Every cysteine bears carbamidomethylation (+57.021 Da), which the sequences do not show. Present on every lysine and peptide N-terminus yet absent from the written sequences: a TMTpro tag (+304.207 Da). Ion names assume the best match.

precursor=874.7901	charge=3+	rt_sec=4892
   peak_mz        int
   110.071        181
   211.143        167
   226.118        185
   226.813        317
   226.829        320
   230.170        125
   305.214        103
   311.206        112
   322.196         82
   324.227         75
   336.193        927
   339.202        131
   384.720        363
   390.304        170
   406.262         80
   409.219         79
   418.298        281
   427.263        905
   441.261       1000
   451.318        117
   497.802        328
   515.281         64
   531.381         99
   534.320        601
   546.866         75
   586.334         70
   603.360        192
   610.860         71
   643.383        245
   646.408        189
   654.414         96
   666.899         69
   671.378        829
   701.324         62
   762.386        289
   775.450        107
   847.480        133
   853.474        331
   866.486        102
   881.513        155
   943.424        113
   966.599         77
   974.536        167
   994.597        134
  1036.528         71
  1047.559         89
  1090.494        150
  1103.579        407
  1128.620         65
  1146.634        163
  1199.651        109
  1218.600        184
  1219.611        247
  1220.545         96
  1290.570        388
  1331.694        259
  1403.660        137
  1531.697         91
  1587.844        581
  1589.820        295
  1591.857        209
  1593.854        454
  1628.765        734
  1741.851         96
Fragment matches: [(409.219, "y3"), (701.324, "y5"), (943.424, "y7"), (1090.494, "y8"), (1290.570, "y10"), (1403.660, "y11"), (1628.765, "y14"), (1741.851, "y15"), (406.262, "b1"), (534.320, "b2"), (671.378, "b3"), (336.193, "b3^2+"), (384.720, "b4^2+"), (881.513, "b5"), (441.261, "b5^2+"), (994.597, "b6"), (497.802, "b6^2+"), (666.899, "b10^2+"), (643.383, "a3"), (966.599, "a6"), (211.143, "internal-PL"), (226.118, "internal-PGA"), (324.227, "internal-PLL"), (339.202, "internal-LPGA"), (110.071, "imm H"), (305.214, "tag ion")]
Proposed peptide: TQHPLLPGAIAEFNQYEFSR (0.99)
Modified residues: only the fixed ones
Formula: C114[13C]7H181N29[15N]2O34
Intensity explained: 49%
Cleavages seen: 12 of 19
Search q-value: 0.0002
Measured neutral mass: 2621.348 Da
Stretches of unproven order: P7-A9, A11-E12, N14-Q15, Y16-E17, F18-R20
Probable co-eluting peptide: LLDEGNTVPFIAR (2+), giving b2 531.381, y5 603.360, b3 646.408, b4 775.450, y9 974.536, b7 1047.559, y10 1103.579, b8 1146.634, y12 1331.694

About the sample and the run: Proteins were proteolysed with trypsin. Data were collected on Orbitrap Fusion Lumos.